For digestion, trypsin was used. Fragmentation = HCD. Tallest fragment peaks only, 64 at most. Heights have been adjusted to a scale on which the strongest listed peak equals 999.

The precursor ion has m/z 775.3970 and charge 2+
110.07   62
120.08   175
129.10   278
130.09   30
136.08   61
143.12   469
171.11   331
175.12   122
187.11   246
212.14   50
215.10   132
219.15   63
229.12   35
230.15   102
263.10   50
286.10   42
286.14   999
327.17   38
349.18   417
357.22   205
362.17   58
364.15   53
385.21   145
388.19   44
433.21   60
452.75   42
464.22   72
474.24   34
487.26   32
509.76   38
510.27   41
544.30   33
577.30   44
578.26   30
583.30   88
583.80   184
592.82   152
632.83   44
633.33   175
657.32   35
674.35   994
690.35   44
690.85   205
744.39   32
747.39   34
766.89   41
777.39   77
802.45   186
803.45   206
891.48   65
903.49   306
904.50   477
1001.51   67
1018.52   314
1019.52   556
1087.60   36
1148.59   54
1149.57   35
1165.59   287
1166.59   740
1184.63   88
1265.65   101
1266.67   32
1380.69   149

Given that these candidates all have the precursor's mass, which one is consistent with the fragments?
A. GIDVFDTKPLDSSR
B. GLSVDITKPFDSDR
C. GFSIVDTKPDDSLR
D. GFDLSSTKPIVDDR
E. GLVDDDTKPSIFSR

A, that is, GIDVFDTKPLDSSR.

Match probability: 99%
Peak identities: 120.08 immonium F; 143.12 a2; 171.11 b2; 175.12 y1; 187.11 int(DV-CO); 212.14 int(TK-H2O); 215.10 int(DV); 229.12 int(ID); 230.15 int(TK); 263.10 int(FD); 286.14 b3; 349.18 y3; 357.22 a4; 362.17 int(DVF); 364.15 int(FDT); 385.21 b4; 464.22 y4; 509.76 y9²⁺; 510.27 y9²⁺ M+1; 577.30 y5; 583.30 y10²⁺; 632.83 y11²⁺; 657.32 y6-NH3; 674.35 y6; 690.35 y12²⁺; 766.89 prec-NH3²⁺; 802.45 y7; 903.49 y8; 1018.52 y9; 1165.59 y10